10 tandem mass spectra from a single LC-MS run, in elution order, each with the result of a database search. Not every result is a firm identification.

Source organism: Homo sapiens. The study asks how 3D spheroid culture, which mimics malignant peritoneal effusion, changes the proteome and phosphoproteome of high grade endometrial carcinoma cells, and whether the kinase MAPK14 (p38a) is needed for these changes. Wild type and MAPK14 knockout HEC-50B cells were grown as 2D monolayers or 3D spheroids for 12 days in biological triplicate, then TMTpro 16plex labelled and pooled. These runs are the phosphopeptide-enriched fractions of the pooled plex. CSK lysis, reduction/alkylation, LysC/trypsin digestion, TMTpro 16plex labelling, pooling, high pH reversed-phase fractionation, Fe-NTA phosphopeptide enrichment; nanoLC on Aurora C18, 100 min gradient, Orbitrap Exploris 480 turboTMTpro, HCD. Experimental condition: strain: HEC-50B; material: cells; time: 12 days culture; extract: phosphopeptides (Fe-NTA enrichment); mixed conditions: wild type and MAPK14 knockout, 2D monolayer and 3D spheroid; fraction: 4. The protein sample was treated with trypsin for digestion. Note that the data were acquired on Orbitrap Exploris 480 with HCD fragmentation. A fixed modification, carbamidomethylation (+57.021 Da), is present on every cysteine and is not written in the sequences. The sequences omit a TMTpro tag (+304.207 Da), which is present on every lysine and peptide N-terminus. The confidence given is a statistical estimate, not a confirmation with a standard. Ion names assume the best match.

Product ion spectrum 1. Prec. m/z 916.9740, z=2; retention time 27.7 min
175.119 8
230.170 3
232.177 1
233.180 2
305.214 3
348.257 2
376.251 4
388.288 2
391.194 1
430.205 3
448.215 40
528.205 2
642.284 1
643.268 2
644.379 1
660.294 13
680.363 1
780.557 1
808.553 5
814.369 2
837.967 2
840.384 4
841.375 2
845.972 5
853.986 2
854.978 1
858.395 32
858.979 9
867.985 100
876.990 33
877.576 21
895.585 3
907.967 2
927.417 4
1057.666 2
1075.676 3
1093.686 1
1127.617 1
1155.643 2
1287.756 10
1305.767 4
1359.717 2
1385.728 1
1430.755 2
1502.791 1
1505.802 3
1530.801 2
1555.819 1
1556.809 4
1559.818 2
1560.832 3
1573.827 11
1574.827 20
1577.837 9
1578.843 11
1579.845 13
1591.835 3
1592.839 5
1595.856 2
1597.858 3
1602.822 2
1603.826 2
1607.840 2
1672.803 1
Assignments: 867.985: prec-H3PO4 2+; 448.215: y4; 858.395: y8; 877.576: b3-H3PO4; 660.294: y6; 1287.756: b7-H3PO4; 175.119: y1; 808.553: b2; 376.251: b1; 927.417: y9-H3PO4; 840.384: y8-H2O; 305.214: tag ion; 1075.676: b5-H3PO4; 430.205: y4-H2O; 1359.717: y10-H3PO4; 907.967: prec-H2O 2+; 1155.643: b5-H2O; 643.268: y6-NH3; 841.375: y8-NH3; 348.257: a1; 780.557: a2; 1385.728: b7; 642.284: y6-H2O; 680.363: y10-H3PO4 2+; 644.379: b7-H3PO4 2+; 391.194: y3
Match: AKS[Phospho]PTPDGSER (95%)
Elemental formula: C62[13C]14H128N17[15N]4O28P; Monoisotopic mass: 1831.9326 Da; Backbone bonds with an ion: 7 of 10; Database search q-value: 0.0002; Precursor neutral mass: 1831.933 Da

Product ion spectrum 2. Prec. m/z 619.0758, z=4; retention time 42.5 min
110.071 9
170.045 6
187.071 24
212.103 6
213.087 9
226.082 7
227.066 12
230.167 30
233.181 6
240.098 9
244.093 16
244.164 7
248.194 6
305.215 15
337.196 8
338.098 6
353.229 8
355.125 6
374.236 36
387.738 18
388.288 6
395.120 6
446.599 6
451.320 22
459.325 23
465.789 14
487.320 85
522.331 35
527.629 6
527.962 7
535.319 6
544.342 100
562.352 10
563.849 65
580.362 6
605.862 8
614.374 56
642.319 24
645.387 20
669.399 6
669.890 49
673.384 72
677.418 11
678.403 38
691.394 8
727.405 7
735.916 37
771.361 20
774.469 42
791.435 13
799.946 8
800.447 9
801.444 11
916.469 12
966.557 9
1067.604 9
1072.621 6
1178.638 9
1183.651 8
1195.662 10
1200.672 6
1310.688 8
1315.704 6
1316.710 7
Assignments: 451.320: y1; 305.215: tag ion; 677.418: y3; 562.352: y2-H2O; 1310.688: y8; 580.362: y2
Match: S[Phospho]PQVPAAQQMLNFPEK (90%)
Elemental formula: C95[13C]14H176N23[15N]4O33PS; Monoisotopic mass: 2472.2733 Da; Backbone bonds with an ion: 4 of 15; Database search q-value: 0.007; Precursor neutral mass: 2472.274 Da

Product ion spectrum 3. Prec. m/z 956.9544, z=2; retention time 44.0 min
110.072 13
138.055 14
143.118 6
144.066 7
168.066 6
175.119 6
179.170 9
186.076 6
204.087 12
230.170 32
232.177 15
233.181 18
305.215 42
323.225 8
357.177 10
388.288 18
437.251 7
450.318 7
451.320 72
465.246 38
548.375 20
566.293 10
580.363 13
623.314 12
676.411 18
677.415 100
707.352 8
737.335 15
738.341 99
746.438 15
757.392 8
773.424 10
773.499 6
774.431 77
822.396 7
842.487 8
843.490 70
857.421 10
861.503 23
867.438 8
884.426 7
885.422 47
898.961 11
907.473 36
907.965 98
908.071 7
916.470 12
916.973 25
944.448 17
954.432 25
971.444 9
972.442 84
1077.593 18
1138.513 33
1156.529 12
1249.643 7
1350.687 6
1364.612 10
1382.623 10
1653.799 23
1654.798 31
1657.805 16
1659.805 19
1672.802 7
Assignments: 677.415: y3; 738.341: b4; 907.965: prec-H3PO4 2+; 972.442: b6; 451.320: y1; 843.490: y5-H3PO4; 305.215: tag ion; 465.246: b1; 1138.513: b8-H3PO4; 954.432: b6-H2O; 1077.593: y7-H3PO4; 944.448: a6; 746.438: y4-H3PO4; 580.363: y2; 623.314: b3; 566.293: b2; 1364.612: b10-H3PO4; 437.251: a1; 1249.643: y9-H3PO4; 1350.687: y10-H3PO4
Match: CTGDFSPS[Phospho]PEK (98%)
Elemental formula: C67[13C]14H128N15[15N]4O29PS; Monoisotopic mass: 1911.8935 Da; Backbone bonds with an ion: 8 of 10; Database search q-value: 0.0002; Precursor neutral mass: 1911.894 Da

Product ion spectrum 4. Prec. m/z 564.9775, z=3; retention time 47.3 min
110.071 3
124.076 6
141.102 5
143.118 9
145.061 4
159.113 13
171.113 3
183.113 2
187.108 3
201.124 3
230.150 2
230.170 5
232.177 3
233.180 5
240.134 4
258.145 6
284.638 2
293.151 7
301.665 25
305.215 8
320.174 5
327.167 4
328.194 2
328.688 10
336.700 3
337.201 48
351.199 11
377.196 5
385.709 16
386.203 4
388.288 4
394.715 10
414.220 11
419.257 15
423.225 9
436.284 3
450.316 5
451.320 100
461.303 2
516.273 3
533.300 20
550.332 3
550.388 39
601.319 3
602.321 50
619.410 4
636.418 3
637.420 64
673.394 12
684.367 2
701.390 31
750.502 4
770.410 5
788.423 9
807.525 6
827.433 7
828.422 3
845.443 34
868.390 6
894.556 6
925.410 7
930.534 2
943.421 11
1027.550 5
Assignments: 451.320: y1; 637.420: y3; 602.321: b3-H3PO4; 550.388: y2; 845.443: b6-H3PO4; 701.390: b4-H3PO4; 533.300: b2; 419.257: b1; 159.113: int VS-CO; 943.421: b6; 788.423: b5-H3PO4; 143.118: int GL-CO; 305.215: tag ion; 925.410: b6-H2O; 894.556: y6; 868.390: b5-H2O; 807.525: y5; 258.145: int SGL; 240.134: int SGL-H2O; 619.410: y3-H2O; 750.502: y4; 145.061: int SG; 201.124: int LS; 516.273: b2-NH3; 171.113: int GL; 187.108: int VS; 183.113: int LS-H2O
Match: NNS[Phospho]VSGLSVK (99%)
Elemental formula: C57[13C]14H124N15[15N]4O25P; Monoisotopic mass: 1691.9104 Da; Backbone bonds with an ion: 8 of 9; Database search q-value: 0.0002; Precursor neutral mass: 1691.911 Da

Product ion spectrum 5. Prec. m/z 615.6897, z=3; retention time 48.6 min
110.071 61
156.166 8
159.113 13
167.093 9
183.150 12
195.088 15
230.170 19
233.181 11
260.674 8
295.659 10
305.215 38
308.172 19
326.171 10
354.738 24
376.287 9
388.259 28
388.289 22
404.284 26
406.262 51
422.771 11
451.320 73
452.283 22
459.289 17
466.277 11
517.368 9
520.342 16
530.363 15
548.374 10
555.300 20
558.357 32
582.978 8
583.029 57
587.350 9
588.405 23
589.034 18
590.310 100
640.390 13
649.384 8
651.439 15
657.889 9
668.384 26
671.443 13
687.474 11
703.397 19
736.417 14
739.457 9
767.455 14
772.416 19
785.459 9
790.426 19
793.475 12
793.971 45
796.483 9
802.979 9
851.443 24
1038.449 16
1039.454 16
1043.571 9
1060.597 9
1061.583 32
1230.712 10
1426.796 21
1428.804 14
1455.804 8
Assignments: 451.320: y1; 583.029: prec-H3PO4 3+; 305.215: tag ion; 388.259: y4 2+; 404.284: b1; 588.405: b3; 687.474: b4; 422.771: y5-H3PO4 2+; 1230.712: y9-H3PO4; 517.368: b2; 376.287: a1
Match: VLAVTDS[Phospho]PARK (98%)
Elemental formula: C66[13C]14H140N17[15N]4O25P; Monoisotopic mass: 1844.0418 Da; Backbone bonds with an ion: 6 of 10; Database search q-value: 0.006; Precursor neutral mass: 1844.047 Da

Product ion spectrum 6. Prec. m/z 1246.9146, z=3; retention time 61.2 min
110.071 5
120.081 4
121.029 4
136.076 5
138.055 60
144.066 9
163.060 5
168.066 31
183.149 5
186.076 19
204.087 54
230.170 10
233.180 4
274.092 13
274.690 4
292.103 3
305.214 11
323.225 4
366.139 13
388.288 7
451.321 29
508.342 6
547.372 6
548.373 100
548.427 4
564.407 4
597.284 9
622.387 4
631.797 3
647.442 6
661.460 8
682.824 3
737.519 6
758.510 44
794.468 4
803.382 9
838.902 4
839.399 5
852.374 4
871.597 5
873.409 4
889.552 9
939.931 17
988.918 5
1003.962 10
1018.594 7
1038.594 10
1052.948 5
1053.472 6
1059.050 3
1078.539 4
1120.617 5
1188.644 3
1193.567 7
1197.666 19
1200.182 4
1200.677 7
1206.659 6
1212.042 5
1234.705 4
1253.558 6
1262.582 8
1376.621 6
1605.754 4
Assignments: 548.373: y2; 758.510: y4; 451.321: y1; 939.931: b14-H3PO4 2+; 305.214: tag ion; 1003.962: b15-H3PO4 2+; 889.552: y5; 803.382: b11-H3PO4 2+; 597.284: b7 2+; 1262.582: b8-H3PO4; 661.460: y3; 1018.594: y6; 1193.567: b7; 1376.621: b22-H3PO4 2+; 839.399: b12-H3PO4 2+ isotope; 1052.948: b15 2+; 1212.042: b19-H3PO4 2+; 988.918: b14 2+; 852.374: b11 2+; 274.690: y2 2+; 1605.754: b11-H3PO4; 1078.539: b6; 838.902: b12-H3PO4 2+; 631.797: b8-H3PO4 2+
Match: TREEEEDS[Phospho]TIEASDQVSDDTVEMPLPK (98%)
Elemental formula: C140[13C]14H251N34[15N]4O64PS; Monoisotopic mass: 3737.7364 Da; Backbone bonds with an ion: 11 of 26; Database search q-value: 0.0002; Precursor neutral mass: 3737.722 Da

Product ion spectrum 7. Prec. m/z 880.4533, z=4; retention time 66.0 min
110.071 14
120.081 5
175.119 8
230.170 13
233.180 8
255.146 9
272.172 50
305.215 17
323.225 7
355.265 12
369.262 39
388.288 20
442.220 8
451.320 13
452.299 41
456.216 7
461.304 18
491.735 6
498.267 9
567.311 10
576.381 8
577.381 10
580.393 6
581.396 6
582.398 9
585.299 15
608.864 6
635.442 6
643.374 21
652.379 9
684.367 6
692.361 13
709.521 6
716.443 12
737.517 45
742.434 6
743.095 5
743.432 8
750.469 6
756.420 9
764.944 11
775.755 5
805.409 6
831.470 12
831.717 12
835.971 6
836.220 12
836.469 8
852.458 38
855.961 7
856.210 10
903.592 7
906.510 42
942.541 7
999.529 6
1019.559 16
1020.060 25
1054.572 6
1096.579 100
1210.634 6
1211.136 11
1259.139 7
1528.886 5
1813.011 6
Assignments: 1096.579: y10; 272.172: y2; 737.517: b1; 906.510: y13 2+; 452.299: b3-H3PO4 2+; 369.262: b1 2+; 852.458: y8; 1020.060: y15 2+ isotope; 305.215: tag ion; 1019.559: y15 2+; 585.299: y5; 692.361: b7-H3PO4 2+; 716.443: int PWK; 1211.136: y19-H3PO4 2+ isotope; 764.944: y11 2+; 856.210: prec-H3PO4 4+ isotope; 498.267: y4; 255.146: y2-NH3; 175.119: y1; 903.592: b3-H3PO4; 942.541: int PEPWK; 855.961: prec-H3PO4 4+; 999.529: y9; 1210.634: y19-H3PO4 2+; 805.409: b9-H3PO4 2+; 684.367: y6; 608.864: b6-H3PO4 2+; 709.521: a1; 120.081: imm(F); 1528.886: y11
Match: KPS[Phospho]PSES[Phospho]PEPWKPFPAVSPEPR (95%)
Elemental formula: C137[13C]21H245N31[15N]6O48P2; Monoisotopic mass: 3517.7870 Da; Backbone bonds with an ion: 12 of 21; Precursor neutral mass: 3517.784 Da

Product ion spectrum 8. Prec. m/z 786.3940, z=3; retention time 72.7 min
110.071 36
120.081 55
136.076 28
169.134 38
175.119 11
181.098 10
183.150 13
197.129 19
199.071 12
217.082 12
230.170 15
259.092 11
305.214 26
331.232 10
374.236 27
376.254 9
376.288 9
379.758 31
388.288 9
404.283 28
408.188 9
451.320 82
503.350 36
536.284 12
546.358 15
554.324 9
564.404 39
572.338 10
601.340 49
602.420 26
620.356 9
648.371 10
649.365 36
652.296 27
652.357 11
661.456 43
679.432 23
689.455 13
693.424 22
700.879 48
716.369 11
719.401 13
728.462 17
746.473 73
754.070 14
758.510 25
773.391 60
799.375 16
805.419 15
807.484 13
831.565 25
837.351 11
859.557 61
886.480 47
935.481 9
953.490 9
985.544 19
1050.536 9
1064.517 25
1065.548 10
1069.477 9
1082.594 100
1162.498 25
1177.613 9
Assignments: 1082.594: y10; 773.391: y7; 120.081: imm(F); 601.340: y5; 886.480: y8; 652.296: b3-H2O; 305.214: tag ion; 1064.517: b7-H3PO4; 1162.498: b7; 985.544: y9; 799.375: b4-H2O; 719.401: b4-H3PO4; 716.369: y6; 175.119: y1; 572.338: b3-H3PO4; 1177.613: b8-H3PO4; 935.481: b6-H3PO4
Match: S[Phospho]PTFSEELPVLGDGQQLR (98%)
Elemental formula: C94[13C]7H163N24[15N]2O36P; Monoisotopic mass: 2356.1636 Da; Backbone bonds with an ion: 8 of 17; Precursor neutral mass: 2356.160 Da

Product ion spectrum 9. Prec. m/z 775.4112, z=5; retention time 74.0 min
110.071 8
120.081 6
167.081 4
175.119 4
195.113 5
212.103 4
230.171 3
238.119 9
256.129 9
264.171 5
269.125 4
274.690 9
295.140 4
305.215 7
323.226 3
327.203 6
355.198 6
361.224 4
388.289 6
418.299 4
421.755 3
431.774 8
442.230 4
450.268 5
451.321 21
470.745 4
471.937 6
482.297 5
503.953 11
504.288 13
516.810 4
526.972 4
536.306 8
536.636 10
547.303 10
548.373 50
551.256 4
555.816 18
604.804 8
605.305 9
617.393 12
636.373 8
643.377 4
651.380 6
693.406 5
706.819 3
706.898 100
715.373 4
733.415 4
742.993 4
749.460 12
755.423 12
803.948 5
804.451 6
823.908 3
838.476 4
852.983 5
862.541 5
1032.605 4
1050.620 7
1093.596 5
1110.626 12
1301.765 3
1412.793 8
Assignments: 706.898: b10 2+; 548.373: y2; 451.321: y1; 555.816: y8-H3PO4 2+; 617.393: y3-H3PO4; 755.423: b11 2+; 749.460: b4; 1110.626: y8-H3PO4; 605.305: y8 2+ isotope; 238.119: int PAS-H2O; 274.690: y2 2+; 256.129: int PAS; 604.804: y8 2+; 110.071: imm(H); 1412.793: b10; 636.373: b3; 305.215: tag ion; 1050.620: b7; 804.451: b12 2+ isotope; 355.198: int PSAV; 862.541: b5; 803.948: b12 2+; 450.268: y6-H3PO4 2+; 195.113: int PP; 470.745: y5 2+; 715.373: y3; 212.103: int PN; 269.125: int PNG; 1032.605: b7-H2O; 418.299: b1; 421.755: y5-H3PO4 2+
Match: LMSLLTSPHQPPPPPPASASPSAVPNGPQS[Phospho]PK (90%)
Elemental formula: C158[13C]14H277N40[15N]4O52PS; Monoisotopic mass: 3872.0193 Da; Backbone bonds with an ion: 13 of 31; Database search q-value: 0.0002; Precursor neutral mass: 3872.020 Da

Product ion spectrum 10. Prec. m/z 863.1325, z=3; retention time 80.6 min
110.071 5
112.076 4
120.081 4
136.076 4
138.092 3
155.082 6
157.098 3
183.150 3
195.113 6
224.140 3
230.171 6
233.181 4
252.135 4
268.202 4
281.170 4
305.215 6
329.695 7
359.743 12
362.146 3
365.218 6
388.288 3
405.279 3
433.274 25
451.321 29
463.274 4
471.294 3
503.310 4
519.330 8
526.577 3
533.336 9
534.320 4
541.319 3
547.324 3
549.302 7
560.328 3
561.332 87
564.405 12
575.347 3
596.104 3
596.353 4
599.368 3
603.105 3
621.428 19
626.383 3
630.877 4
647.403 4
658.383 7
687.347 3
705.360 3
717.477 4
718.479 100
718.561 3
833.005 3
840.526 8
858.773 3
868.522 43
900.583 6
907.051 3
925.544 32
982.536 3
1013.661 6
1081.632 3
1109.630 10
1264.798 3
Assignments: 718.479: y4; 561.332: b2; 868.522: b5; 925.544: b6; 451.321: y1; 433.274: b1; 621.428: y3; 359.743: y4 2+; 564.405: y2; 1109.630: b8; 533.336: a2; 840.526: a5; 658.383: b3; 549.302: int PPLGPS; 305.215: tag ion; 900.583: y6-H3PO4; 155.082: int GP; 365.218: int PPLG; 195.113: int PP; 1013.661: y7-H3PO4; 1081.632: a8; 547.324: y7-H2O 2+; 405.279: a1
Match: QQPPLGPSSS[Phospho]LLS[Phospho]LPGLK (50%); alternatively QQPPLGPSS[Phospho]SLLS[Phospho]LPGLK (45%)
Positional isomers that this scan does not fully resolve.
Precursor neutral mass: 2586.376 Da